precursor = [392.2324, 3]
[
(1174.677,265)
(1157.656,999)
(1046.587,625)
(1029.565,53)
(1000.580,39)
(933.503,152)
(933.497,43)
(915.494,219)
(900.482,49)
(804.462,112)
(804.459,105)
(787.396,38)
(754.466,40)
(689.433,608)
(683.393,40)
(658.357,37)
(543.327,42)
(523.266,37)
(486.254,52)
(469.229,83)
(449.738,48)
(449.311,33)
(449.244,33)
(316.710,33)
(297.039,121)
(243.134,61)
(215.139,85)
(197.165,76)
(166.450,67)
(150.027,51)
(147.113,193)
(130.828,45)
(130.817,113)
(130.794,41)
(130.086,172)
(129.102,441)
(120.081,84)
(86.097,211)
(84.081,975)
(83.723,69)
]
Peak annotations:
84.08: Imm-K-NH3
86.10: Imm-L/I
120.08: Imm-F
129.10: y_1-H2O
130.09: y_1-NH3
147.11: y_1
215.14: internal-LE-CO
243.13: internal-LE
316.71: y_5^2
449.24: b_8-H2O^2
449.74: b_8-NH3^2
469.23: b_4-NH3
486.25: b_4
689.43: y_6
804.46: y_7
915.49: b_8
933.50: y_8
1029.57: y_9-NH3
1046.59: y_9
1174.68: prec
Interpretation: KLEDGPKFLK, probability 99%
PTMs: none
Intensity explained: 68%
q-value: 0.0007

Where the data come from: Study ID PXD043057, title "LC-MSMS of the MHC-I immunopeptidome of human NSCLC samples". Biological source: Homo sapiens. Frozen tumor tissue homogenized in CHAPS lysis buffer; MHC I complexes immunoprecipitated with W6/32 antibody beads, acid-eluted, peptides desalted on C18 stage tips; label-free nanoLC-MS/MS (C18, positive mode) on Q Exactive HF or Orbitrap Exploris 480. Sample conditions: material: lung tumor tissue; clinical group: non-small cell lung carcinoma; extract: MHC class I immunoprecipitation (W6/32), eluted peptides. Prep note: protease digestion skipped.